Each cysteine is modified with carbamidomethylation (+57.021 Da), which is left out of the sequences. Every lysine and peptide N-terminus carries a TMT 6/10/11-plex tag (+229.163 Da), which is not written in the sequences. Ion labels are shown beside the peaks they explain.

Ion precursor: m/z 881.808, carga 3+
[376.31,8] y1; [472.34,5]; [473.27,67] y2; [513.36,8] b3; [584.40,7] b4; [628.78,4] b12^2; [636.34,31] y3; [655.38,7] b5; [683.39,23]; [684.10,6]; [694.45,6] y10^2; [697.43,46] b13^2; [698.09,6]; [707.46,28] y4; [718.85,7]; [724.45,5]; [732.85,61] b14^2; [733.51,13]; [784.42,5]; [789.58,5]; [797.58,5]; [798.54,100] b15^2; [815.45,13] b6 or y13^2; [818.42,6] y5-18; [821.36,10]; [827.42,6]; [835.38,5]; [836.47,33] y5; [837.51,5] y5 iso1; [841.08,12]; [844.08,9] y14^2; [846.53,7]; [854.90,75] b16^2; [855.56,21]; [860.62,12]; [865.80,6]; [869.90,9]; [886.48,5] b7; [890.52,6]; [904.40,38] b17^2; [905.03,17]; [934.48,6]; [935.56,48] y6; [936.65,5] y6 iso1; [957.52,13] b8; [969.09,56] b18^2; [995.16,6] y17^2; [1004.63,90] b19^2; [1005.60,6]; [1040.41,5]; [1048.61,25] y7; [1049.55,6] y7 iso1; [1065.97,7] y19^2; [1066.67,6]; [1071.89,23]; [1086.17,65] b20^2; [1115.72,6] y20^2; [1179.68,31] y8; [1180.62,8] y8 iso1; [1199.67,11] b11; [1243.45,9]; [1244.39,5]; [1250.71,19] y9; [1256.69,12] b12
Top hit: ALVAACAAGGQGHAMIVEAYPK, very high
Theoretical neutral mass: 2642.4078 Da
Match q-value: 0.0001
Species: Rattus norvegicus
Residues the ladder does not order: A1-L2, C6-A7, G9-Q11

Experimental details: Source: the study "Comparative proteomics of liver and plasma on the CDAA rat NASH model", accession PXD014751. Sample species: Rattus norvegicus. Conditions of this sample: strain: Han Wistar (RjHan:WI); time: 12 weeks on diet; diet: CDAA and CSAA animals mixed in one TMT plex. Protease: trypsin. Which instrument and fragmentation? Orbitrap Fusion Lumos and CID. Fragment tolerance: 0.5 m/z.